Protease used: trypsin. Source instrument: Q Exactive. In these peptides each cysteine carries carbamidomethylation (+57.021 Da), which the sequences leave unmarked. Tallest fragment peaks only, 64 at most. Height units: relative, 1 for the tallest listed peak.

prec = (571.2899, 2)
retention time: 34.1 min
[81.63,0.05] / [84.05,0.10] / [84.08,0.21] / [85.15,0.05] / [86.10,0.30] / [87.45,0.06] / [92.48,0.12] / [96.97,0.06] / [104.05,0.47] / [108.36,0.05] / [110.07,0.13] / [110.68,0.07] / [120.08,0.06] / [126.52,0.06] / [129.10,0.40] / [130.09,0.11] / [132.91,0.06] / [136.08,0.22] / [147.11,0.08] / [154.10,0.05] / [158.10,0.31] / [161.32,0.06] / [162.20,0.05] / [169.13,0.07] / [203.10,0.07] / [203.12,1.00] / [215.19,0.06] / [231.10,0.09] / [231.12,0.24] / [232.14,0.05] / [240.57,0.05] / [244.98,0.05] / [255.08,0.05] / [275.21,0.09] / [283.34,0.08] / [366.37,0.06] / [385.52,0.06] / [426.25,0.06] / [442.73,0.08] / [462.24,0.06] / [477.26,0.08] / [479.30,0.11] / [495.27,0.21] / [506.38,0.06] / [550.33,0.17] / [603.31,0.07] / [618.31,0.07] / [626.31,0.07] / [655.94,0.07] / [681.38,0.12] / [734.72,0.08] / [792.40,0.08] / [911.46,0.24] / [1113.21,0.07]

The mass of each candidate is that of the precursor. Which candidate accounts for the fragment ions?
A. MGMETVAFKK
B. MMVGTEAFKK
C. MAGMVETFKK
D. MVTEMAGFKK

D = MVTEMAGFKK.

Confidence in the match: 0.99
Peak assignments:
  147.11 y1
  275.21 y2
  479.30 y4
  550.33 y5
  681.38 y6
  911.46 y8
  231.12 b2
  129.10 y1-H2O
  130.09 y1-NH3
  792.40 y7-H2O
  203.12 a2
  203.10 internal TE-CO
  231.10 internal TE
  84.05 imm E-H2O
  84.08 imm K-NH3
  104.05 imm M
  120.08 imm F